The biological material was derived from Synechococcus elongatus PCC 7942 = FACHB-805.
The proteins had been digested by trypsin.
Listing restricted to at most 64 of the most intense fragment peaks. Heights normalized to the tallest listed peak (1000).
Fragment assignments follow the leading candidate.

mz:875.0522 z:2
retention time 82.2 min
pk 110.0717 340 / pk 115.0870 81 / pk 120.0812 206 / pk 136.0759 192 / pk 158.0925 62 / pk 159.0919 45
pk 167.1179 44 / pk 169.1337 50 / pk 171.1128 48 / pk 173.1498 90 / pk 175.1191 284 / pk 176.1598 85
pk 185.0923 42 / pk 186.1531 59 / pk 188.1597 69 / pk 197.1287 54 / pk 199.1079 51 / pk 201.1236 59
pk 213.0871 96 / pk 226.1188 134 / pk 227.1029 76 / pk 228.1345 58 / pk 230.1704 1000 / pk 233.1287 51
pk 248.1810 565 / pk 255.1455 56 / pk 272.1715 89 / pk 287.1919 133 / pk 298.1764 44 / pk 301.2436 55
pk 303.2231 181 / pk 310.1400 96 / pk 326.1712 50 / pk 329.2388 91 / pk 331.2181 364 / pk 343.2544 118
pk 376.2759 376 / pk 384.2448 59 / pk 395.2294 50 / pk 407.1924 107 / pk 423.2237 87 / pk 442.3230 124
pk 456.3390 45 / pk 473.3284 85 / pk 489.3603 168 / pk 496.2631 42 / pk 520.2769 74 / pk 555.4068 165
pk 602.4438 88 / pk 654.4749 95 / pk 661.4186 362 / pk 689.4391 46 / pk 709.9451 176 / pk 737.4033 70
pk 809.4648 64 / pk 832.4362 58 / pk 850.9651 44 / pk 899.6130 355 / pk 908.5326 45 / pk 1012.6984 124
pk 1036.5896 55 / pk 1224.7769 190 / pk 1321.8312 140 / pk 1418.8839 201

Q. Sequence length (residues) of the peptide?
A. 12 residues.

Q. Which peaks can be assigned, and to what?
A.
230.1704  intact tag
298.1764  int. LPS
303.2231  a1
310.1400  int. PPD
326.1712  int. PDL
331.2181  b1
376.2759  y1
407.1924  int. PPPD
423.2237  int. PPDL
489.3603  y2
520.2769  int. PPPDL
602.4438  y3
661.4186  y10²⁺
709.9451  y11²⁺
737.4033  b5
899.6130  y6
1012.6984  y7
1224.7769  y9
1321.8312  y10
1418.8839  y11

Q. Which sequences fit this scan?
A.
1. (+229.16)-TPPPDLPSLLLK(+229.16) 99%

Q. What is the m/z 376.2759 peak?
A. That peak, m/z 376.2759, is y1: the last residue (K), charge 1+.